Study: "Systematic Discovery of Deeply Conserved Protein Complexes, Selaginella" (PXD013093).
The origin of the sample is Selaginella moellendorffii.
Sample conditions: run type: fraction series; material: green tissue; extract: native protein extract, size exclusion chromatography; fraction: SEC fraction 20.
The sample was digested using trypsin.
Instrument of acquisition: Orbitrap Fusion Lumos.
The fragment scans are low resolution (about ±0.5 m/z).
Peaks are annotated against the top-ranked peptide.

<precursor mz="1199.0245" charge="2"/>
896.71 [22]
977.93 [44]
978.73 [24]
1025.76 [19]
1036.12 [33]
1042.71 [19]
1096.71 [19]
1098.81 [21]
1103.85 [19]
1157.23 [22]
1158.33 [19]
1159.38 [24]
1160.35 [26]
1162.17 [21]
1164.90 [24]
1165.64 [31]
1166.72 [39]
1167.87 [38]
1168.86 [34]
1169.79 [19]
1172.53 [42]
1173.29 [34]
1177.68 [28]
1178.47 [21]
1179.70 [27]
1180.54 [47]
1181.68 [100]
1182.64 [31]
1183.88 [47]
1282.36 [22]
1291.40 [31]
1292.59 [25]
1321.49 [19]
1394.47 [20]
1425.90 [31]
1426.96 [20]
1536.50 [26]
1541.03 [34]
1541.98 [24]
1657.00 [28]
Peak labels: y16++ (977.93); y17++ (1042.71); y9+ (1096.71); y12+ (1425.90); y12+ isotope (1426.96)
Proposed peptide: EALEWLDDNNTAEKEDFDDK [0.90]
Modifications: none; Chemical formula: C102H149N25O42; Precursor mass error: +2.2 ppm; Matched intensity: 11%; Cleavages seen: 4 of 19; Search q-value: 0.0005; Order not shown by the fragments: E1-L3, W5-D8, N9-T11, A12-K20